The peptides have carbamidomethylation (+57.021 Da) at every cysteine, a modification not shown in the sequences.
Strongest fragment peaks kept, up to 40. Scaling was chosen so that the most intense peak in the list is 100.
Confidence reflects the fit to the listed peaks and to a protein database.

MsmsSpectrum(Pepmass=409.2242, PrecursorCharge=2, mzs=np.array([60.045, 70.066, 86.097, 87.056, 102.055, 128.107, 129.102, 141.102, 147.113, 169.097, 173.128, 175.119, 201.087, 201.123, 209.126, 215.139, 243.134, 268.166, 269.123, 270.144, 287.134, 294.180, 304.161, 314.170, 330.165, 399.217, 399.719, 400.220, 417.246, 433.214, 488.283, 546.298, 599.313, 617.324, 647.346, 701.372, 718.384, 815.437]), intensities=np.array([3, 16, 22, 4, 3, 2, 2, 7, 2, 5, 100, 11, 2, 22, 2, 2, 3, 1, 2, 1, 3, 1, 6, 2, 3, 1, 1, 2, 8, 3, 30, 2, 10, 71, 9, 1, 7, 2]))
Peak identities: 175.119 [y1]; 304.161 [y2]; 417.246 [y3]; 488.283 [y4]; 617.324 [y5]; 201.123 [b2]; 330.165 [b3]; 287.134 [y2-NH3]; 599.313 [y5-H2O]; 60.045 [a1]; 173.128 [a2]; 400.220 [parent-H2O++]; 201.087 [int(EA)]; 215.139 [int(LE-CO)]; 243.134 [int(LE)]; 314.170 [int(LEA)]; 86.097 [imm. L/I]; 102.055 [imm. E]
Peptide candidates:
* SLEAIER (confidence 50%)
* SIEALER (confidence 50%)
Mass alone cannot separate the I and L versions.
Precursor neutral mass: 816.434 Da

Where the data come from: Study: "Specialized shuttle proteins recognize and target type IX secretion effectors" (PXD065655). organism=Flavobacterium johnsoniae. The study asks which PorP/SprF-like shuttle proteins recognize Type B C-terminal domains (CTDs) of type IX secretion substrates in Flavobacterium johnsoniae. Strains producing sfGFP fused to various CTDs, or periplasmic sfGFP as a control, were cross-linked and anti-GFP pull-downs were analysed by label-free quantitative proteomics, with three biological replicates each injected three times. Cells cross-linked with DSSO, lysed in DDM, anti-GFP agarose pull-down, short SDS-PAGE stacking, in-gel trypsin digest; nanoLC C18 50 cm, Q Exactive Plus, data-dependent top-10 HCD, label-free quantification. Experimental condition: strain: CJ1827 (streptomycin-resistant derivative of ATCC 17061); material: cell lysate; medium: Casitone Yeast Extract (CYE); extract: anti-GFP co-immunoprecipitation after DSSO cross-linking. Digestion protease: trypsin. Tandem mass spectra were obtained on Q Exactive Plus. The software merged each recognised isotope cluster into one peak at charge 1.